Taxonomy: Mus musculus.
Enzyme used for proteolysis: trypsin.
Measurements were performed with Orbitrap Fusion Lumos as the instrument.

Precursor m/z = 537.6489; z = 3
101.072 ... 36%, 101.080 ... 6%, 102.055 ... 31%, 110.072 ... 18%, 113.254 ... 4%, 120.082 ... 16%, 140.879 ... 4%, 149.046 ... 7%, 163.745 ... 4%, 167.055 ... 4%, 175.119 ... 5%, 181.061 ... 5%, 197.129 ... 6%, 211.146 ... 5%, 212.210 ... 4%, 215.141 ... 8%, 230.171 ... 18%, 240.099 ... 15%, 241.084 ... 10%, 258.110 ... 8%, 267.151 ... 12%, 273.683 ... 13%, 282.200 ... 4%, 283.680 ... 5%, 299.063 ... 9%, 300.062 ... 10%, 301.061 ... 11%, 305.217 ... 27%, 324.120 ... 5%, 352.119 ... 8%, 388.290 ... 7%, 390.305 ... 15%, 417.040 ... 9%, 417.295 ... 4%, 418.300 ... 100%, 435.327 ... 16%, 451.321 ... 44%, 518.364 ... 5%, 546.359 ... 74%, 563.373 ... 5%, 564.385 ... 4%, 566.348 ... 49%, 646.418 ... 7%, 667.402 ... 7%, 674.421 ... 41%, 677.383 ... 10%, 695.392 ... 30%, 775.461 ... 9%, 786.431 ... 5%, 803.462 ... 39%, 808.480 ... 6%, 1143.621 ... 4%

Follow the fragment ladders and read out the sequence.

Charge 3+ and m/z 537.6489 put the neutral mass of the precursor at 1609.925 Da.

From a start of water plus a proton (19.018), the y ions read from the C-terminal end:
y1 451.321: +432.303 = K(+304.21)
y2 566.348: +115.027 = D
y3 695.392: +129.044 = E
y4 808.480: +113.088 = L/I
Intact peptide (MH+) less the final y ion: 802.45 = residues left unassigned

b ions read from the N-terminal end; the starting point is a proton (1.007):
b1 418.300: +417.293 = L/I with the terminal +304.21
b2 546.359: +128.059 = Q
b3 674.421: +128.062 = Q
b4 803.462: +129.041 = E

The peptide that matches is [TMTpro]-LQQELEDK[TMTpro], with a calculated mass of 1609.917 Da. Caveat: nothing in these steps tells L from I.

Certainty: almost certain, 99%
Peak labels:
ion	m/z
b1	418.300
b2	546.359
y2	566.348
y1	451.321
b3	674.421
b4	803.462
imm Q	101.072
imm E	102.055
y3	695.392
whole tag	305.217
a1	390.305
int QE-H2O	240.099
y3-H2O	677.383
a4	775.461
int QE	258.110
a3	646.418
y4	808.480
a2	518.364
y2^2	283.680
b4-NH3	786.431